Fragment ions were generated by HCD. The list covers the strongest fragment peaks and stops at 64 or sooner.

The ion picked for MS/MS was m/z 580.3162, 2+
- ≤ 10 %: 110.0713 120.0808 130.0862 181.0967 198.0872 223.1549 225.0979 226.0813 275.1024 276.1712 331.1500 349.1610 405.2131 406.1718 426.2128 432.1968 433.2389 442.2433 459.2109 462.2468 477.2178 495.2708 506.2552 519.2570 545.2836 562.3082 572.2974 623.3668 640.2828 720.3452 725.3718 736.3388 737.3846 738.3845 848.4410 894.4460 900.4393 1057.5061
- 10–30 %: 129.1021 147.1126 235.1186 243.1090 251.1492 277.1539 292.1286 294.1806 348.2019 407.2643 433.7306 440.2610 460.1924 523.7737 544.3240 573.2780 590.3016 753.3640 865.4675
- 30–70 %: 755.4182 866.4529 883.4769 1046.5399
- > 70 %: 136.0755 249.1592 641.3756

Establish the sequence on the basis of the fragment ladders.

Precursor neutral mass is 1158.618 Da (m/z 580.3162, charge state 2+).

The y-ion series, read from the C-terminus, with a start of 19.018 (water plus a proton):
y1 147.1126: +128.0948 = K
y2 294.1806: +147.0680 = F
y3 407.2643: +113.0837 = L/I
y4 544.3240: +137.0597 = H
y5 641.3756: +97.0516 = P
y6 755.4182: +114.0426 = N
y7 883.4769: +128.0587 = Q
y8 1046.5399: +163.0630 = Y
Final y -> MH+: 113.09 = L/I

b series | from N-terminus | start H+ (1.007):
b2 277.1539: +276.1466 = a gap that fits L/I + Y (order open)
b3 405.2131: +128.0592 = Q
b4 519.2570: +114.0439 = N
b6 753.3640: +234.1070 = a gap that fits A + Y, or F + S, or H + P (order open)
b7 866.4529: +113.0889 = L/I
What remains between the final b ion and the whole peptide (MH+, less water)? 275.16 = a gap that fits F + K (order open)

The assignment is IYQNPHIFK, and calculation gives its mass as 1158.619 Da. The mass differences alone cannot distinguish L from I.

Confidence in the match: 99%
Peaks accounted for:
- 110.0713: H immonium
- 120.0808: F immonium
- 129.1021: y1-H2O
- 130.0862: y1-NH3
- 136.0755: Y immonium
- 147.1126: y1
- 223.1549: int(HI-CO)
- 235.1186: int(PH)
- 243.1090: int(QN)
- 249.1592: a2
- 251.1492: int(HI)
- 276.1712: y2-H2O
- 277.1539: b2
- 292.1286: int(YQ)
- 294.1806: y2
- 348.2019: int(PHI)
- 349.1610: int(NPH)
- 405.2131: b3
- 406.1718: int(YQN)
- 407.2643: y3
- 433.7306: b7++
- 442.2433: y7++
- 462.2468: int(NPHI)
- 477.2178: int(QNPH)
- 495.2708: int(PHIF)
- 519.2570: b4
- 523.7737: y8++
- 544.3240: y4
- 641.3756: y5
- 725.3718: a6
- 736.3388: b6-NH3
- 753.3640: b6
- 755.4182: y6
- 848.4410: b7-H2O
- 866.4529: b7
- 883.4769: y7
- 1046.5399: y8